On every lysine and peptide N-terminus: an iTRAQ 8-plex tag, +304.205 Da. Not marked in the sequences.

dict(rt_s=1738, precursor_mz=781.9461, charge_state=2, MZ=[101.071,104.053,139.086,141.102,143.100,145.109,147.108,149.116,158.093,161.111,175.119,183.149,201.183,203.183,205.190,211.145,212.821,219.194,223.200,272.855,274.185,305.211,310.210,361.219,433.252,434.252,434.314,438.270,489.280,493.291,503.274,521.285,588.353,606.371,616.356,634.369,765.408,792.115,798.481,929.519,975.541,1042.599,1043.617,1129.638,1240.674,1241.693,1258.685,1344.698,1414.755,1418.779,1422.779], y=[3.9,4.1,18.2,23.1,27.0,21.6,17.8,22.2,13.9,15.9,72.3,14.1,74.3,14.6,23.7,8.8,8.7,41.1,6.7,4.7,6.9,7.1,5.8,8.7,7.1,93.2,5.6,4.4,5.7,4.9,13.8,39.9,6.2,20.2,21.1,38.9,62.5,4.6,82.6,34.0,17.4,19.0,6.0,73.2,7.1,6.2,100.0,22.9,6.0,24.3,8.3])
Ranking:
1. ESLMPIVQSVR: confident
Modifications: only the fixed ones; Theoretical neutral mass: 1561.8805 Da; Precursor mass error: -1.8 ppm; Organism: Acanthochromis polyacanthus; Precursor neutral mass: 1561.878 Da; Order not shown by the fragments: P5-I6
Ion assignments: 175.119 y1, 274.185 y2, 361.219 y3, 489.280 y4, 588.353 y5, 798.481 y7, 929.519 y8, 1042.599 y9, 1129.638 y10, 434.252 b1, 521.285 b2, 634.369 b3, 765.408 b4, 975.541 b6, 158.093 y1-NH3, 503.274 b2-H2O, 616.356 b3-H2O, 493.291 a2, 606.371 a3, 183.149 int PI-CO, 211.145 int PI, 310.210 int PIV, 438.270 int PIVQ, 101.071 immonium Q, 104.053 immonium M, 305.211 whole tag

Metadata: The material is from Acanthochromis polyacanthus. Sample details: material: whole brain; time: juvenile, 5 weeks old; extract: protein, tryptic peptides, SCX fractionated; mixed channels: control and elevated CO2 (short-term, long-term, inter-generational) for sensitive and tolerant parental phenotypes. enzyme=trypsin. Spectra from Q Exactive HF.